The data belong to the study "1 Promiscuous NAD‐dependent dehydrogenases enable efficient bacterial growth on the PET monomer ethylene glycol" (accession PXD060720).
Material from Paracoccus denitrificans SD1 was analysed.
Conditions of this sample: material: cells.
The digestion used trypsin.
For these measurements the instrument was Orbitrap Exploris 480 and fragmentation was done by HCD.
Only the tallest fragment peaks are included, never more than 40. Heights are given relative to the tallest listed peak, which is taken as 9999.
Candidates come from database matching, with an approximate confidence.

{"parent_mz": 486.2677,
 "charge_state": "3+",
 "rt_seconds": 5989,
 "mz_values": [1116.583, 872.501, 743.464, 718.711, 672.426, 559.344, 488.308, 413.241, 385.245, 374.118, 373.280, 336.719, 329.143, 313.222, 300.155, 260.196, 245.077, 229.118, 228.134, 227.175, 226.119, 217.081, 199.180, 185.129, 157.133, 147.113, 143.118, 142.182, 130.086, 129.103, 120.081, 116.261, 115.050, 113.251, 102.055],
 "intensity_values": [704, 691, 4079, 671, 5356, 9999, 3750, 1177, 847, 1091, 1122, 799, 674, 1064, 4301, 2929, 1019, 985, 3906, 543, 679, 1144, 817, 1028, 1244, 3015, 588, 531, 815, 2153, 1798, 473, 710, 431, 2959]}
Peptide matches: {"GGLIDEEALADLLK": "almost certain"}
Mods: none; Intensity explained: 88%; Protein: D-3-phosphoglycerate dehydrogenase (Pden_0814, A1B082); Taxon: Paracoccus denitrificans
Fragment ions:
559.344,y5
672.426,y6
300.155,internal-LAD
743.464,y7
228.134,b3
488.308,y4
147.113,y1
102.055,imm(E)
260.196,y2
129.103,y1-H2O
157.133,internal-AL-CO
413.241,internal-LADL
217.081,internal-DE-CO
373.280,y3
374.118,internal-DEE
185.129,internal-AL
245.077,internal-DE
229.118,internal-ID
199.180,internal-LI-CO
130.086,y1-NH3
336.719,y6++
115.050,b2
1116.583,y10
872.501,y8
227.175,internal-LI